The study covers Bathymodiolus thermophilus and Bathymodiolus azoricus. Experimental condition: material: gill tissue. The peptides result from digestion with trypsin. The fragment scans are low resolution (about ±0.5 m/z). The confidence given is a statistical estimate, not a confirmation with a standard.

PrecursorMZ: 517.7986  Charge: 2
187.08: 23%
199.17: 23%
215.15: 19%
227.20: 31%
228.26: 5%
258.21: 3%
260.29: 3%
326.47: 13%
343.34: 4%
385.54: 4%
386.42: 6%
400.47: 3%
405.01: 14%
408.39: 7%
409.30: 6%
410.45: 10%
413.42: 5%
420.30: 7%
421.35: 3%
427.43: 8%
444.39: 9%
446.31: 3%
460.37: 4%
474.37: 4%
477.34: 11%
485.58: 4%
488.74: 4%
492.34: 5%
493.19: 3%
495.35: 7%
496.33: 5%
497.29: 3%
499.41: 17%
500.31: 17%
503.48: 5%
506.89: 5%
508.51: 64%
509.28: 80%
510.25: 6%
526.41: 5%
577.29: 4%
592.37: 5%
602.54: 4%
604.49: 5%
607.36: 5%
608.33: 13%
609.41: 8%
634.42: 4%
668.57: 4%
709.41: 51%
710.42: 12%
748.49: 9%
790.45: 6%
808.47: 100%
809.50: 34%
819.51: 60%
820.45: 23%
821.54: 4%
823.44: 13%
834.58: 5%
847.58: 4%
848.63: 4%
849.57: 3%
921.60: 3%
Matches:
1. IIVTVTM[Oxidation]NK [99%]
Theoretical neutral mass: 1033.5842 Da; Explained intensity: 56%; Precursor neutral mass: 1033.583 Da
What each peak is:
199.17 a2
227.20 b2
326.47 b3
405.01 y7 2+
427.43 b4
492.34 y4-NH3
508.51 p-H2O 2+
509.28 y4
510.25 y4 isotope
526.41 b5
608.33 y5
709.41 y6
710.42 y6 isotope
790.45 y7-H2O
808.47 y7
809.50 y7 isotope
921.60 y8